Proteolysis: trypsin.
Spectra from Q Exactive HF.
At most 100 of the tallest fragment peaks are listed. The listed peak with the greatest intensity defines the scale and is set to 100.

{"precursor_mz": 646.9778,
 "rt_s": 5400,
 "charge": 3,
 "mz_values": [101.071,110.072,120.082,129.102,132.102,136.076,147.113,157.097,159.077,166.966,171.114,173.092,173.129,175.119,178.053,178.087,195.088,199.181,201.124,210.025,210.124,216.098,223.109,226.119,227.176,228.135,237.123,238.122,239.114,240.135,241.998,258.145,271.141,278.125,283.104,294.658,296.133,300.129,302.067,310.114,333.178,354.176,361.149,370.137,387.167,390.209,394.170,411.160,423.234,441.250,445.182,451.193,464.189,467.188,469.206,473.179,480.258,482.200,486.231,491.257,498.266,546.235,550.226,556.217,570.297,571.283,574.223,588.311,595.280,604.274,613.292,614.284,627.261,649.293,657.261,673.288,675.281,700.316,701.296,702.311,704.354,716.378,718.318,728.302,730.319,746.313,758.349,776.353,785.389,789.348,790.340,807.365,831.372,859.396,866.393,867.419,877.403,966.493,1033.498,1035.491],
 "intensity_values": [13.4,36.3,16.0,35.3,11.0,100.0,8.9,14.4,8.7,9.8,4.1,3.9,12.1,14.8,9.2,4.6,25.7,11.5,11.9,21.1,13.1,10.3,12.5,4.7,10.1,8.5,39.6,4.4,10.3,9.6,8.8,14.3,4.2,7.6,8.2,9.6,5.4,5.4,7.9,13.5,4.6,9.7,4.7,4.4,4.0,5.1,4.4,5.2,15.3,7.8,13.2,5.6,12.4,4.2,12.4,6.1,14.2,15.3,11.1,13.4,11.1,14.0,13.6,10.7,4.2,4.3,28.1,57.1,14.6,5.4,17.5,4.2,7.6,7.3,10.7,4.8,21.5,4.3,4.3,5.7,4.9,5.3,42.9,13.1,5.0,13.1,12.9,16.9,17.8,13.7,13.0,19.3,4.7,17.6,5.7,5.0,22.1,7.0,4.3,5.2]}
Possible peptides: {"YSQGNVSAVGVTYDGHTAL": "99%"}
Molecular formula: C84H127N23O30
Precursor mass error: -0.2 ppm
Share of listed intensity explained: 42%
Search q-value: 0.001
Measured neutral mass: 1937.912 Da
Cleavage: one end was not made by the enzyme
Annotation: 132.102 y1, 441.250 y4, 498.266 y5, 613.292 y6, 776.353 y7, 877.403 y8, 1033.498 y10, 550.226 b5, 649.293 b6, 807.365 b8, 423.234 y4-H2O, 480.258 y5-H2O, 595.280 y6-H2O, 758.349 y7-H2O, 859.396 y8-H2O, 361.149 b3-H2O, 718.318 b7-H2O, 789.348 b8-H2O, 790.340 b8-NH3, 223.109 a2, 228.135 int. AVG, 240.135 int. VSA-H2O, 258.145 int. VSA, 271.141 int. GNV, 278.125 int. GHT-H2O, 296.133 int. GHT, 300.129 int. QGN, 310.114 int. DGH, 411.160 int. DGHT, 473.179 int. YDGH, 101.071 imm(Q), 110.072 imm(H), 136.076 imm(Y)